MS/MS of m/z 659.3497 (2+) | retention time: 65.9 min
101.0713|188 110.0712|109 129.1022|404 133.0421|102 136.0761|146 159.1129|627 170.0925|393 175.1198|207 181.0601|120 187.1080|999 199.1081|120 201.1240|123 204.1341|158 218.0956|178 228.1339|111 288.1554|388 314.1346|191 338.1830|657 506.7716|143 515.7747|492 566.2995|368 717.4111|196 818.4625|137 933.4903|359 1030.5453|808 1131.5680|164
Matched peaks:
| m/z | ion |
|---|---|
| 204.13 | y2 |
| 717.41 | y7 |
| 818.46 | y8 |
| 933.49 | y9 |
| 1030.55 | y10 |
| 515.77 | y10++ |
| 566.30 | y11++ |
| 187.11 | b2 |
| 288.16 | b3 |
| 129.10 | y1-H2O |
| 506.77 | y10-H2O++ |
| 159.11 | a2 |
| 199.11 | int. TP |
| 201.12 | int. VT |
| 314.13 | int. TPD |
Potential peptides:
* SVTPDTALSLEGK, confident
PTMs: none
Chemical formula: C56H96N14O22
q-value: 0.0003
Observed mass: 1316.685 Da
Order not fixed by the main ion series: S1-V2, A7-E11, G12-K13

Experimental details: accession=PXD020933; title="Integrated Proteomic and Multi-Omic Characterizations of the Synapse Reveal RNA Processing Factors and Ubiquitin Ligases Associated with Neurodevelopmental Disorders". Organisms in this study: Homo sapiens and Mus musculus. The protein sample was treated with trypsin for digestion. The fragmentation method was HCD, and the measurements were made on Q Exactive.